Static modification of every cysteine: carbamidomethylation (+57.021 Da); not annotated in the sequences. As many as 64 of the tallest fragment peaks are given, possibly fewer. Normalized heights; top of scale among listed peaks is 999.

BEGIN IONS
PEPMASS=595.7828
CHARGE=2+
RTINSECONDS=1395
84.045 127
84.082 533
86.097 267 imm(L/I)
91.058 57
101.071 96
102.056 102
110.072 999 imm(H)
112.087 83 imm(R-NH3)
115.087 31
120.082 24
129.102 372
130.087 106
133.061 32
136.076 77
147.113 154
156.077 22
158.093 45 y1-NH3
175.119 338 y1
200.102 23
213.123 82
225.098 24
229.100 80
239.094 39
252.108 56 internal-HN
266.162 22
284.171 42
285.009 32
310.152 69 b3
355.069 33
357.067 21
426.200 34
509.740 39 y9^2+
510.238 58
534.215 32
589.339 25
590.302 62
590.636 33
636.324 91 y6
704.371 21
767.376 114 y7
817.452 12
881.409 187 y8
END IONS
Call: TAHNMSSSSLR [almost certain]
Modified residues: none; Molecular formula: C46H79N17O18S; Calculated monoisotopic mass: 1189.5510 Da; Explained intensity: 49%; Backbone bonds with an ion: 5 of 10; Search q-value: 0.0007; Order not fixed by the main ion series: T1-A2, S6-L10

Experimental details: Organism: Arabidopsis thaliana. The sample: strain: Col-0; material: roots; treatment: naphthyl acetic acid; dose: 5 µM; time: 3 days after treatment (17 days growth); medium: 0.3x Murashige and Skoog, 1% sucrose, liquid; extract: anti-GFP co-immunoprecipitation of crosslinked microsomes. Proteolysis: trypsin. The data come from Q Exactive.